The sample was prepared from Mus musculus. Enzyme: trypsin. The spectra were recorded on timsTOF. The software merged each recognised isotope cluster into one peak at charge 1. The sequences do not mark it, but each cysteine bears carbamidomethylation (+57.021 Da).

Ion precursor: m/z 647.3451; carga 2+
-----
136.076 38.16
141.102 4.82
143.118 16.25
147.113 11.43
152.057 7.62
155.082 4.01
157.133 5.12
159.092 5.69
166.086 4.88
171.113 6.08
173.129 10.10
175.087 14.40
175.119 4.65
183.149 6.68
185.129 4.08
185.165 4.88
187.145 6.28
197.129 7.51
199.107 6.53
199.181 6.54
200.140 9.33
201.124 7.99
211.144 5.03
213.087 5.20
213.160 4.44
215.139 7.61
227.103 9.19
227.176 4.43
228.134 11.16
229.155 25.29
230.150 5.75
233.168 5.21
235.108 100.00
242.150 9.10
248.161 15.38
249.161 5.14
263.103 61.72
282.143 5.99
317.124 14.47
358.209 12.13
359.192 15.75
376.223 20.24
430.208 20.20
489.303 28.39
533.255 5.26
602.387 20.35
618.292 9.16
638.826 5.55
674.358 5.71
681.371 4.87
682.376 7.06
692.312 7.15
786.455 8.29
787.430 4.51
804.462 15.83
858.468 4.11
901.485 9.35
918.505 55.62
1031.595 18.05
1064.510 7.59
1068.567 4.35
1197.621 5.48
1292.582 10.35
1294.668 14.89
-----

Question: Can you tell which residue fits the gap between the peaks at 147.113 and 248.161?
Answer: The residue matching the gap of 101.048 is threonine (T), residue mass 101.048.

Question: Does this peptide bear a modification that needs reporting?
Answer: Yes, this peptide has oxidation on W5.

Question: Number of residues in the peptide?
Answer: 10 amino acid residues.

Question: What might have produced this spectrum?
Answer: DFINW(+15.99)LIQTK
Confidence: 0.90

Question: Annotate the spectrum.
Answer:
y1 +K: 147.113
y2 +T: 248.161
y3 +Q: 376.223
y4 +I: 489.303
y5 +L: 602.387
y6 +W(+15.99): 804.462
y7 +N: 918.505
y8 +I: 1031.595
b2 +DF: 263.103
y2-H2O: 230.150
y3-H2O: 358.209
y3-NH3: 359.192
y6-H2O: 786.455
y6-NH3: 787.430
y7-NH3: 901.485
a2: 235.108
int(LI-CO): 199.181
int(IN-CO): 200.140
int(LI): 227.176
int(IN): 228.134
int(IQ): 242.150
int(NW(+15.99)): 317.124
int(INW(+15.99)): 430.208
W immonium: 159.092

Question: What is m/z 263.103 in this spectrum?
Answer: The peak at m/z 263.103 is the ion b2, which here means the first 2 residues (DF), charge 1+.

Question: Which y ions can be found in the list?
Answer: y1, y2, y3, y4, y5, y6, y7 and y8.

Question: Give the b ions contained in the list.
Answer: b2.

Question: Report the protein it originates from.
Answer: Pro-glucagon (Gcg, P55095), residues 166 to 175.